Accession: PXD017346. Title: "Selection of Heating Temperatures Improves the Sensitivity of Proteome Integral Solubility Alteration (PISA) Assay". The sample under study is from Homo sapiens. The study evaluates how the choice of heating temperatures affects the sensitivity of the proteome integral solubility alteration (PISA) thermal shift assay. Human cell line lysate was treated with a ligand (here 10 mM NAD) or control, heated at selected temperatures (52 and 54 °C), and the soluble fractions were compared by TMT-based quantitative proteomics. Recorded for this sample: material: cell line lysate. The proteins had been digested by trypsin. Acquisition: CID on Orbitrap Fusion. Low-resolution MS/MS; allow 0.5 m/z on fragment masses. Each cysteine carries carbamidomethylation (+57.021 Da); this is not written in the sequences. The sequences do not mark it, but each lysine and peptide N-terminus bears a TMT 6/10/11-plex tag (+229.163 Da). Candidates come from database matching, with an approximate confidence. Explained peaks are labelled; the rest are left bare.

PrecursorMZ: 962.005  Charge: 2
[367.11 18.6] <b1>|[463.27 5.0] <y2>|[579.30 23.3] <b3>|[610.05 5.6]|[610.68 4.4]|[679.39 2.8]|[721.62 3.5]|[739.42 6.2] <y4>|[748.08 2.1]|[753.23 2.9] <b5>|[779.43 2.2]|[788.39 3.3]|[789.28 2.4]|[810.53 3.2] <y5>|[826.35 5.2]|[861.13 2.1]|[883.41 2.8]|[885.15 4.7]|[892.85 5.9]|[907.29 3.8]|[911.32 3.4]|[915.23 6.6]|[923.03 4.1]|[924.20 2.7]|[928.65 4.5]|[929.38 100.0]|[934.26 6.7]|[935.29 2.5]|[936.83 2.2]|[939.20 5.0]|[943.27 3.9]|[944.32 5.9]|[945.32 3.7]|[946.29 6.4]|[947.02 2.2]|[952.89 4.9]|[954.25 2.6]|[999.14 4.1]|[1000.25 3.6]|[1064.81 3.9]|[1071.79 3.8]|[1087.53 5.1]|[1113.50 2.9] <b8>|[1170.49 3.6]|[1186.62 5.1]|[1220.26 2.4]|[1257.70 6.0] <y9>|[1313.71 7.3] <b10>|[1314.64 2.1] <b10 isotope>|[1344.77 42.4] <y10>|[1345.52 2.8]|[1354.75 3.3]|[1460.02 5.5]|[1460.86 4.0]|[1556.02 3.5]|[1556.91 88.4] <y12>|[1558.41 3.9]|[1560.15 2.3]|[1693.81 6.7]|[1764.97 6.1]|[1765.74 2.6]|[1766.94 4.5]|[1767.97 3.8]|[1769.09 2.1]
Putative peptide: HPDSSVNFAEFSK
Probability correct: 0.95
Mods: only the fixed ones; Formula: C81[13C]8H133N19[15N]2O26; Calculated mass: 1921.9940 Da; Matched intensity: 41%; Bond coverage: 8 of 12; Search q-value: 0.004; Source protein: High mobility group protein B2 (HMGB2, P26583); Residues: 31-43; Taxon: Homo sapiens; Order not fixed by the main ion series: P2-D3, V6-F8, S12-K13